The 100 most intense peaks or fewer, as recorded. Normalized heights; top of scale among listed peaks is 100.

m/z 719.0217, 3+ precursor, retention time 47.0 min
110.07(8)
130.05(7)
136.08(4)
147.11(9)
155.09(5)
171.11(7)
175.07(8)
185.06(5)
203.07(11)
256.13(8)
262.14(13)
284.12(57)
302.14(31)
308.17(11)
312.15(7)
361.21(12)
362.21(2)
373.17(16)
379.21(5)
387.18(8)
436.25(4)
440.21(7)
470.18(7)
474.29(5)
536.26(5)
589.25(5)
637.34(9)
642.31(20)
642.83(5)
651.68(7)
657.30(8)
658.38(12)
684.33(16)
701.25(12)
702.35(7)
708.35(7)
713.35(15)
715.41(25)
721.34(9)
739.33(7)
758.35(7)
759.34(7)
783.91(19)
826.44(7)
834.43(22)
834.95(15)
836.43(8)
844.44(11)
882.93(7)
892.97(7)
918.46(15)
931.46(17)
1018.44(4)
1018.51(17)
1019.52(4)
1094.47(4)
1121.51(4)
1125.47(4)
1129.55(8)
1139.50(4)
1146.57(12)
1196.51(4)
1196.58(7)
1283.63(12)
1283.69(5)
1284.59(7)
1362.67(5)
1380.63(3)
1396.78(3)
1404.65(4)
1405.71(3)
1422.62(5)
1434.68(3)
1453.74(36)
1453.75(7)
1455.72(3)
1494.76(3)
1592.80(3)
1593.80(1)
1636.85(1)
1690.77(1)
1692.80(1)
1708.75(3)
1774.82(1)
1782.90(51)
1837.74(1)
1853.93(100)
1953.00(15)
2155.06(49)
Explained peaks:
* 147.11 = y1
* 262.14 = y2
* 361.21 = y3
* 474.29 = y4
* 658.38 = y6
* 715.41 = y7
* 844.44 = y8
* 931.46 = y9
* 1018.51 = y10
* 1146.57 = y11
* 1283.63 = y12
* 642.31 = y12++
* 1453.74 = y14
* 783.91 = y15++
* 834.43 = y16++
* 1782.90 = y17
* 1853.93 = y18
* 1953.00 = y19
* 203.07 = b2
* 302.14 = b3
* 373.17 = b4
* 589.25 = b6
* 759.34 = b8
* 826.44 = y8-H2O
* 1129.55 = y11-NH3
* 882.93 = y17-H2O++
* 918.46 = y18-H2O++
* 185.06 = b2-H2O
* 284.12 = b3-H2O
* 470.18 = b5-H2O
* 684.33 = b7-H2O
* 175.07 = a2
* 713.35 = p-NH3+++
* 2155.06 = p
* 171.11 = internal VA
* 308.17 = internal GLH
* 379.21 = internal LHQ
* 110.07 = H immonium
* 1019.52 = y10 13C
Assignment: DSVADTLGLHQSSEGPSLVDK 99%
Chemical formula: C90H147N25O36 | Calculated mass: 2154.0441 Da | Mass error: -0.4 ppm | Matched intensity: 73% | Cleavages seen: 18 of 20 | Order not fixed by the main ion series: D1-S2, P16-S17

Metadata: Sample details: organism: Physcomitrella patens. Proteins were cut into peptides with trypsin. For these measurements the instrument was TripleTOF 5600.